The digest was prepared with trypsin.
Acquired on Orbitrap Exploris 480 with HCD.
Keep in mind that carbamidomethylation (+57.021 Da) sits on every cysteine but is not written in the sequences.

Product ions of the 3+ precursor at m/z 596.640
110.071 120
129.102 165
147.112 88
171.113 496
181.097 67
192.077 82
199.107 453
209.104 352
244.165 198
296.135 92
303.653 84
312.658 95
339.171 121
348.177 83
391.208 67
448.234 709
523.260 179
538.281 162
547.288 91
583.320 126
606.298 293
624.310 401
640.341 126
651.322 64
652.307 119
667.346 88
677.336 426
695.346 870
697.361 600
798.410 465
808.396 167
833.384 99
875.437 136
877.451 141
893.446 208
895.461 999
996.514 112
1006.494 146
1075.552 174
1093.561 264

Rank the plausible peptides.
* AHSLNTAPTPTGGPNQPK 0.99

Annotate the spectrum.
110.07 (Imm-H), 129.10 (y1-H2O), 147.11 (y1), 171.11 (internal-PT-CO), 181.10 (internal-PT-H2O), 199.11 (internal-PT), 209.10 (b2), 244.17 (y2), 296.14 (b3), 303.65 (b6-H2O++), 312.66 (b6++), 339.17 (b7-H2O++), 348.18 (b7++), 391.21 (b4-H2O), 448.23 (y9++), 523.26 (b5), 538.28 (y11-H2O++), 547.29 (y11++), 583.32 (y5), 606.30 (b6-H2O), 624.31 (b6), 640.34 (y6), 667.35 (a7), 677.34 (b7-H2O), 695.35 (b7), 697.36 (y7), 798.41 (y8), 875.44 (b9-H2O), 877.45 (y9-H2O), 893.45 (b9), 895.46 (y9), 996.51 (y10), 1075.55 (y11-H2O), 1093.56 (y11)